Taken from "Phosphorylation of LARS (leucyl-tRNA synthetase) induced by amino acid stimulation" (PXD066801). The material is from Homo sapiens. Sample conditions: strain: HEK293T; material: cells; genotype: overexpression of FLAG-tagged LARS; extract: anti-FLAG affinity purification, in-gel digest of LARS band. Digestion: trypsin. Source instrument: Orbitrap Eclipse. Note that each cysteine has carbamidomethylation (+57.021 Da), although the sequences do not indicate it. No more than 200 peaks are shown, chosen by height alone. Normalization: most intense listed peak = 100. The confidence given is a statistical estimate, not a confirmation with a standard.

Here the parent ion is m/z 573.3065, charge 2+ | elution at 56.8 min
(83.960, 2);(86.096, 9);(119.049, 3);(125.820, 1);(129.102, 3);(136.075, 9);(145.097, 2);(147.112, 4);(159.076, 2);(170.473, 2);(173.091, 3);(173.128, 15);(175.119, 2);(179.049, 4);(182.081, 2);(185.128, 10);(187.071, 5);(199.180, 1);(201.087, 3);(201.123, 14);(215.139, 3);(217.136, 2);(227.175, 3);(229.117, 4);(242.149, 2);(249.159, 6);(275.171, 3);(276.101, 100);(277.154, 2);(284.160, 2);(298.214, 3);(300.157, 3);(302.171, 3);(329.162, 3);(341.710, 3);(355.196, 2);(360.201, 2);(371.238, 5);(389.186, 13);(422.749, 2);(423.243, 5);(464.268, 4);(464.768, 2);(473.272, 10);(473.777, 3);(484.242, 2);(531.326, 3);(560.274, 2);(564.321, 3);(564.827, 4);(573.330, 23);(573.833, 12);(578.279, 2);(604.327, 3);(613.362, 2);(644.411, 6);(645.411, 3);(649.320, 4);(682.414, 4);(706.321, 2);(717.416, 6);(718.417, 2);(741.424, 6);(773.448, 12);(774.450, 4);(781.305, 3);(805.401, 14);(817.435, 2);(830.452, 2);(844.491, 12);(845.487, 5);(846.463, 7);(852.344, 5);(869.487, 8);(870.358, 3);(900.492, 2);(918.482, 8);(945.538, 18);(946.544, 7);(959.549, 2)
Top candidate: DALEIETVQK
Match probability: 0.85
Other candidates: none
Elemental formula: C49H84N12O19
Matched intensity: 10%
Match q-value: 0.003
From protein: Pre-mRNA-processing-splicing factor 8 (PRPF8, Q6P2Q9)
Observed mass: 1144.598 Da
Termini: one end was not made by the enzyme
Order not fixed by the main ion series: D1-A2, E6-V8
Assigned peaks:
86.096 → imm. L/I
846.463 → y_7
717.416 → y_6
187.071 → b_2
147.112 → y_1
604.327 → y_5
129.102 → y_1-18
300.157 → b_3
275.171 → y_2
718.417 → y_6 13C
159.076 → a_2
959.549 → y_8